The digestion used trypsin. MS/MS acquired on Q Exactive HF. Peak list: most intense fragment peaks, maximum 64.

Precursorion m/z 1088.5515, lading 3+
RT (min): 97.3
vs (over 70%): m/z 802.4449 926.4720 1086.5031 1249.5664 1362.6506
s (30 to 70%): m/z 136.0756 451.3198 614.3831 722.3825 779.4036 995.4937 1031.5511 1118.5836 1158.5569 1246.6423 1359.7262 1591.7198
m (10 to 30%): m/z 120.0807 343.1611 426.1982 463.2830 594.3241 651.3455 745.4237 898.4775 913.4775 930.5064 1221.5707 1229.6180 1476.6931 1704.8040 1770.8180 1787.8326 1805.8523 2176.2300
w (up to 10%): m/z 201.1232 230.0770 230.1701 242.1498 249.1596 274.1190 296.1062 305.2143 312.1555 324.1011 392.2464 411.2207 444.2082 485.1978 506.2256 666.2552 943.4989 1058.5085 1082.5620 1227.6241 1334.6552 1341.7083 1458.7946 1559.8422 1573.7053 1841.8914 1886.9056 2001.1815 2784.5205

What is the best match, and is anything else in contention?
- [+304.2071]-SAMGAGFC[+57.0215]YINDLTVIQSTQGMYK[+304.2071] (confidence 0.99)

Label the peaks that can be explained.
120.0807: immonium F | 136.0756: immonium Y | 201.1232: TV internal | 230.0770: ND internal | 242.1498: IQ internal | 296.1062: C[+57.0215]Y-CO internal | 305.2143: cleaved tag | 324.1011: C[+57.0215]Y internal | 343.1611: IND internal | 392.2464: b1 | 444.2082: NDLT internal | 451.3198: y1 | 463.2830: b2 | 506.2256: YIND internal | 594.3241: b3 | 614.3831: y2 | 651.3455: b4 | 722.3825: b5 | 745.4237: y3 | 779.4036: b6 | 802.4449: y4 | 898.4775: a7 | 913.4775: y5-NH3 | 926.4720: b7 | 930.5064: y5 | 1031.5511: y6 | 1058.5085: a8 | 1086.5031: b8 | 1118.5836: y7 | 1221.5707: a9 | 1229.6180: y8-NH3 | 1246.6423: y8 | 1249.5664: b9 | 1334.6552: a10 | 1341.7083: y9-H2O | 1359.7262: y9 | 1362.6506: b10 | 1458.7946: y10 | 1476.6931: b11 | 1559.8422: y11 | 1573.7053: b12-H2O | 1591.7198: b12 | 1704.8040: b13 | 1787.8326: b14-H2O | 1805.8523: b14 | 1886.9056: b15-H2O

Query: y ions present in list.
y1, y2, y3, y4, y5, y6, y7, y8, y9, y10 and y11.

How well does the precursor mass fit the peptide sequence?
Using the theoretical m/z of 1088.5513, one obtains an error of +0.2 ppm.

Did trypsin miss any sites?
No site was missed.

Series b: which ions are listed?
b1, b2, b3, b4, b5, b6, b7, b8, b9, b10, b11, b12, b13 and b14.